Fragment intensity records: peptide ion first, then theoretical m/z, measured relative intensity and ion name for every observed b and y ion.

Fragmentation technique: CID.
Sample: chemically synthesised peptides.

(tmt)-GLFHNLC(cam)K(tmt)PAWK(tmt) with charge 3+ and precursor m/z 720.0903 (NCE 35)
(287.19 9) [b1]
(342.71 4) [b4^2]
(365.73 4) [y4^2]
(376.28 30) [y1]
(399.73 14) [b5^2]
(400.28 20) [b2]
(456.27 5) [b6^2]
(536.28 7) [b7^2]
(544.36 29) [y5^2]
(547.34 23) [b3]
(562.36 32) [y2]
(624.37 39) [y6^2]
(633.39 18) [y3]
(680.91 27) [y7^2]
(684.40 27) [b4]
(714.91 5) [b8^2]
(730.44 100) [y4]
(737.93 38) [y8^2]
(763.44 7) [b9^2]
(798.45 45) [b5]
(806.46 27) [y9^2]
(880.00 46) [y10^2]
(892.00 12) [b11^2]
(911.53 12) [b6]
(936.54 9) [y11^2]
(1071.56 9) [b7]
(1087.70 9) [y5]
(1247.73 7) [y6]
(1428.82 4) [b8]
(1474.86 2) [y8]

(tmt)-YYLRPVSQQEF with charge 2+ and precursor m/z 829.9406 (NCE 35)
(393.23 8) [b1]
(511.31 3) [b6^2]
(551.25 2) [y4]
(552.30 1) [y9^2]
(554.82 3) [b7^2]
(556.30 9) [b2]
(618.85 12) [b8^2]
(633.83 2) [y10^2]
(638.28 4) [y5]
(669.38 18) [b3]
(682.88 32) [b9^2]
(737.35 2) [y6]
(747.40 100) [b10^2]
(834.40 2) [y7]
(990.50 6) [y8]
(1021.60 7) [b6]
(1103.58 8) [y9]
(1108.64 3) [b7]
(1236.69 4) [b8]
(1266.65 16) [y10]
(1364.75 2) [b9]

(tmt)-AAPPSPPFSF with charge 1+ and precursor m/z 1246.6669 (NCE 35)
(372.24 8) [b2]
(469.30 3) [b3]
(497.24 3) [y4]
(594.29 48) [y5]
(653.38 28) [b5]
(681.32 4) [y6]
(778.38 5) [y7]
(847.49 1) [b7]
(875.43 100) [y8]
(946.47 9) [y9]
(994.56 4) [b8]
(1081.59 9) [b9]

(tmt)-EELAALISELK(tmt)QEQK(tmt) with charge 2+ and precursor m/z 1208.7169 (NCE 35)
(359.21 4) [b1]
(376.28 6) [y1]
(488.26 19) [b2]
(504.33 10) [y2]
(601.34 21) [b3]
(633.38 9) [y3]
(672.38 38) [b4]
(680.91 1) [y7^2]
(724.43 4) [y8^2]
(743.41 63) [b5]
(761.44 16) [y4]
(780.97 5) [y9^2]
(828.50 9) [b11^2]
(837.51 10) [y10^2]
(856.50 70) [b6]
(873.03 11) [y11^2]
(892.53 4) [b12^2]
(908.55 9) [y12^2]
(957.05 11) [b13^2]
(965.09 15) [y13^2]
(969.58 44) [b7]
(1021.08 18) [b14^2]
(1029.61 29) [y14^2]
(1056.61 13) [b8]
(1118.69 33) [y5]
(1185.66 33) [b9]
(1231.78 31) [y6]
(1298.74 13) [b10]
(1360.82 16) [y7]
(1447.85 100) [y8]
(1560.94 57) [y9]
(1656.00 23) [b11]
(1674.02 34) [y10]
(1745.06 29) [y11]
(1784.06 11) [b12]
(1816.09 19) [y12]
(1913.10 23) [b13]
(1929.18 9) [y13]

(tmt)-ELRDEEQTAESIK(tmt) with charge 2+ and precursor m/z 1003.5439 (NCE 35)
(359.21 5) [b1]
(376.28 25) [y1]
(472.30 5) [b2]
(489.36 6) [y2]
(576.39 28) [y3]
(615.81 1) [b8^2]
(628.40 7) [b3]
(689.85 1) [y10^2]
(705.43 8) [y4]
(715.85 3) [b10^2]
(743.42 30) [b4]
(759.37 7) [b11^2]
(767.90 3) [y11^2]
(776.47 12) [y5]
(815.91 6) [b12^2]
(824.44 100) [y12^2]
(872.47 15) [b5]
(877.52 10) [y6]
(1129.57 6) [b7]
(1134.62 13) [y8]
(1230.62 2) [b8]
(1263.66 23) [y9]
(1301.65 6) [b9]
(1378.69 10) [y10]
(1430.70 24) [b10]
(1517.73 7) [b11]
(1534.79 1) [y11]
(1630.81 16) [b12]
(1647.88 3) [y12]

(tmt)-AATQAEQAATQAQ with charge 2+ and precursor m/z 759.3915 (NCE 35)
(301.21 14) [b1]
(346.17 14) [y3]
(372.24 14) [b2]
(447.22 43) [y4]
(518.26 21) [y5]
(589.29 21) [y6]
(601.35 14) [b4]
(672.39 21) [b5]
(717.35 21) [y7]
(801.43 36) [b6]
(846.40 7) [y8]
(917.43 7) [y9]
(929.49 50) [b7]
(1000.53 64) [b8]
(1071.56 100) [b9]
(1172.61 50) [b10]
(1300.67 50) [b11]
(1371.71 14) [b12]

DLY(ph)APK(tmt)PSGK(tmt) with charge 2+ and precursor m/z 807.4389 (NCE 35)
(376.28 5) [y1]
(433.30 5) [y2]
(472.15 2) [b3]
(487.82 2) [y5^2]
(520.33 1) [y3]
(536.35 32) [y6^2]
(543.19 1) [b4]
(571.87 23) [y7^2]
(617.38 94) [y4]
(619.80 16) [b9^2]
(640.24 1) [b5]
(693.38 14) [y8^2]
(749.93 100) [y9^2]
(974.64 2) [y5]
(997.50 55) [b6]
(1071.69 7) [y6]
(1142.73 3) [y7]
(1385.76 2) [y8]

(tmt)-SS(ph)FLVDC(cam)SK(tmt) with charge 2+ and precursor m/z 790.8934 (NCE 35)
(317.20 8) [b1]
(376.28 9) [y1]
(463.31 6) [y2]
(484.20 9) [b2]
(623.34 100) [y3]
(631.27 3) [b3]
(632.80 1) [y8^2]
(738.37 47) [y4]
(744.35 26) [b4]
(837.43 33) [y5]
(843.42 28) [b5]
(950.52 25) [y6]
(958.45 51) [b6]
(1097.59 50) [y7]
(1118.48 2) [b7]
(1205.51 1) [b8]
(1264.58 2) [y8]

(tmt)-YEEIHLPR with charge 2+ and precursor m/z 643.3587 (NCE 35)
(272.17 21) [y2]
(385.26 12) [y3]
(393.23 19) [b1]
(447.25 2) [y7^2]
(451.23 51) [b5^2]
(507.78 13) [b6^2]
(522.28 64) [b2]
(556.30 4) [b7^2]
(635.40 66) [y5]
(651.32 57) [b3]
(764.40 100) [b4]
(893.48 33) [y7]
(901.46 72) [b5]
(1014.55 59) [b6]
(1111.60 12) [b7]

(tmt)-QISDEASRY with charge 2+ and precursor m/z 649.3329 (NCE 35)
(248.63 9) [y4^2]
(338.18 3) [y2]
(358.23 23) [b1]
(425.21 2) [y3]
(471.31 16) [b2]
(496.25 32) [y4]
(558.34 30) [b3]
(558.80 88) [b8^2]
(625.29 97) [y5]
(673.37 100) [b4]
(740.32 5) [y6]
(802.41 40) [b5]
(827.35 16) [y7]
(873.45 18) [b6]
(940.44 24) [y8]
(960.48 11) [b7]

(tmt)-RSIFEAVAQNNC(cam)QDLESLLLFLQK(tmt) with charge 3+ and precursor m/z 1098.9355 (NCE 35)
(376.28 17) [y1]
(386.27 3) [b1]
(467.27 2) [b6^2]
(473.30 5) [b2]
(504.33 17) [y2]
(516.81 3) [b7^2]
(552.32 5) [b8^2]
(586.39 3) [b3]
(616.35 5) [b9^2]
(617.42 20) [y3]
(673.37 5) [b10^2]
(730.40 5) [b11^2]
(733.46 5) [b4]
(764.49 54) [y4]
(774.47 3) [y11^2]
(810.41 12) [b12^2]
(862.50 7) [b5]
(874.44 3) [b13^2]
(877.57 36) [y5]
(918.51 5) [y13^2]
(931.95 41) [b14^2]
(933.54 19) [b6]
(975.53 10) [y14^2]
(988.50 19) [b15^2]
(990.65 34) [y6]
(1032.60 34) [b7]
(1053.02 39) [b16^2]
(1103.74 3) [y7]
(1153.08 25) [b18^2]
(1181.64 3) [y18^2]
(1190.77 20) [y8]
(1209.62 58) [b19^2]
(1217.15 5) [y19^2]
(1231.70 8) [b9]
(1266.16 100) [b20^2]
(1319.81 10) [y9]
(1339.69 27) [b21^2]
(1345.74 10) [b10]
(1355.21 7) [y21^2]
(1396.24 20) [b22^2]
(1411.75 2) [y22^2]
(1432.90 17) [y10]
(1455.27 2) [y23^2]
(1460.27 31) [b23^2]
(1547.92 8) [y11]
(1619.82 2) [b12]
(1675.98 2) [y12]
(1950.06 2) [y14]
(1975.99 3) [b15]

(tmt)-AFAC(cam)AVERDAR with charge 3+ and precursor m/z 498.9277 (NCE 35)
(175.12 5) [y1]
(246.16 43) [y2]
(259.15 7) [y4^2]
(301.21 2) [b1]
(361.18 3) [y3]
(408.72 2) [y7^2]
(448.28 6) [b2]
(488.74 2) [y8^2]
(519.31 7) [b3]
(524.25 1) [y9^2]
(567.80 4) [b8^2]
(597.79 5) [y10^2]
(625.31 100) [b9^2]
(646.33 2) [y5]
(660.83 11) [b10^2]
(679.34 5) [b4]
(750.38 9) [b5]
(849.45 3) [b6]
(978.49 3) [b7]